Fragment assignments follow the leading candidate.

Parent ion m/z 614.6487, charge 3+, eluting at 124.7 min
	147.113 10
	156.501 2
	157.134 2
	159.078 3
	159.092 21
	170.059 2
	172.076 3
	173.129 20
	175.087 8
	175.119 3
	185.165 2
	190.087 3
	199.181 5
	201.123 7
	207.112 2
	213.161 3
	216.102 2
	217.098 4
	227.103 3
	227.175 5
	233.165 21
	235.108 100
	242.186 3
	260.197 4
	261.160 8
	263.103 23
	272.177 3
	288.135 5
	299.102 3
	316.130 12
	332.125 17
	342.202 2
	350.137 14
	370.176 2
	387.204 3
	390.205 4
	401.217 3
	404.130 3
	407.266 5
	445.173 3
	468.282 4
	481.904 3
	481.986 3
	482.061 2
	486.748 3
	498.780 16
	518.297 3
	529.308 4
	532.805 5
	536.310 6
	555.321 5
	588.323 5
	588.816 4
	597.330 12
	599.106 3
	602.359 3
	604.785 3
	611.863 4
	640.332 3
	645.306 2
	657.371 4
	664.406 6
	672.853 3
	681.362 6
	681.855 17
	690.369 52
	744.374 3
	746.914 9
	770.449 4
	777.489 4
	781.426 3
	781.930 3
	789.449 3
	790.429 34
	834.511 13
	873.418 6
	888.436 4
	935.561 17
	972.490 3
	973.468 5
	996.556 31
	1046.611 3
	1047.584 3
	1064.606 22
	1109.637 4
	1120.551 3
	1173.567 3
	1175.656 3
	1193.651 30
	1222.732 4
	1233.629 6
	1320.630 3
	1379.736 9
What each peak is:
ion	m/z
y1 +K	147.113
y2 +L	260.197
y3 +F	407.266
y4 +E	536.310
y5 +K	664.406
y6 +L	777.489
y7 +G	834.511
y8 +T	935.561
y8^2	468.282
y9 +E	1064.606
y9^2	532.805
y10 +E	1193.651
y10^2	597.330
y11 +W	1379.736
y11^2	690.369
y12^2 +I	746.914
y13^2 +S	790.429
b2 +DF	263.103
b3 +S	350.137
y2-H2O	242.186
y4-H2O	518.297
y9-H2O	1046.611
y9-NH3	1047.584
y10-H2O	1175.656
y10-H2O^2	588.323
y10-NH3^2	588.816
y11-H2O^2	681.362
y11-NH3^2	681.855
y13-H2O^2	781.426
b3-H2O	332.125
b11-NH3^2	645.306
a2	235.108
int TG	159.078
int SI-CO	173.129
int SI	201.123
int FL-CO	233.165
int FL	261.160
int WE-CO	288.135
int WE	316.130
int SIW	387.204
int EFL	390.205
int WEE	445.173
Imm-W	159.092
y13-H2O^2 isotope	781.930
Best match: DFSIWEETGLKEFLK
Certainty: near certain
Modifications: none; Matched intensity: 73%; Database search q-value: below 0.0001; Protein's organism: Mus musculus; Neutral mass: 1840.924 Da; Residues the ladder does not order: D1-F2

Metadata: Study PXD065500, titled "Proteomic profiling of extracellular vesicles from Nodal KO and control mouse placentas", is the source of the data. The sample was taken from Mus musculus. Experimental condition: material: placental extracellular vesicles; time: embryonic day 10.5; extract: size exclusion chromatography EVs, gel band. Enzyme used for proteolysis: trypsin. Acquisition was done on Orbitrap Fusion.